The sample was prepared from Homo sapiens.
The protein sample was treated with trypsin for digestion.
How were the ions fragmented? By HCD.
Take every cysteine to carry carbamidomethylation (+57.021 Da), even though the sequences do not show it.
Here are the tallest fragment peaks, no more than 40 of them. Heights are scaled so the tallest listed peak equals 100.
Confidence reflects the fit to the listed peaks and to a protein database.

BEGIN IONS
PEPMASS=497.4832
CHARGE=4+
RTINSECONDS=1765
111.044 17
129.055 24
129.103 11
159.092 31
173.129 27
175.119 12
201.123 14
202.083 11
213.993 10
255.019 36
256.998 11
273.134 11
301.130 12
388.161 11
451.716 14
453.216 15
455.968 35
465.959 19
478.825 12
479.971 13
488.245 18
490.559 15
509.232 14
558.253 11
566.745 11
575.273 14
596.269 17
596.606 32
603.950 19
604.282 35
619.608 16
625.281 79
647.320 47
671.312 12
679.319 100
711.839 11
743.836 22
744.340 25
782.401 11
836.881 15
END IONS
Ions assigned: y1 (175.119), y7++ (451.716), y8++ (509.232), y9++ (566.745), y11++ (679.319), y11+++ (453.216), y12++ (743.836), y13++ (836.881), y13+++ (558.253), y14+++ (596.269), y15+++ (625.281), b2 (201.123), y11-CH4SO++ (647.320), y12-CH4SO++ (711.839), a2 (173.129), internal-SN (202.083), internal-NW-CO (273.134), internal-NW (301.130), internal-SNW (388.161), imm. W (159.092), y14+++ M+1 (596.606), y12++ M+1 (744.340)
Proposed peptide: LSNWEPKDDAM[+15.9949]SEHRR
Est. probability: 0.99
Modifications: oxidation on M11; Formula: C82H127N27O29S; Theoretical neutral mass: 1985.9014 Da; Share of listed intensity explained: 62%; Bonds covered: 9 of 15; From protein: Baculoviral IAP repeat-containing protein 2 (BIRC2, Q13490); Position in protein: 227-242; Residues the ladder does not order: P6-K7, A10-R15